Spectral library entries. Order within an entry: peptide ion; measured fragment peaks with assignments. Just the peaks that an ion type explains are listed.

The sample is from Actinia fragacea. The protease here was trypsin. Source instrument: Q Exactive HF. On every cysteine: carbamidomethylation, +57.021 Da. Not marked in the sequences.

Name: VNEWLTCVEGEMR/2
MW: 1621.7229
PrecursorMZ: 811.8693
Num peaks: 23
133.043 4 imm. C(cam)
159.091 16 imm. W
175.118 9 y1
197.091 6 b2-NH3
214.118 28 b2
244.092 14 int NE
288.133 5 int EW-CO
306.159 14 y2
316.130 6 int EW
326.134 6 b3-NH3
343.160 32 b3
429.212 4 int EWL
430.170 12 int NEW
492.222 19 y4
621.262 16 y5
631.783 4 y10-H2O++
720.331 10 y6
803.348 5 prec-NH3++
880.361 29 y7
981.408 100 y8
1094.493 51 y9
1280.569 30 y10
1409.607 16 y11
Assignment confidence: secure, 99%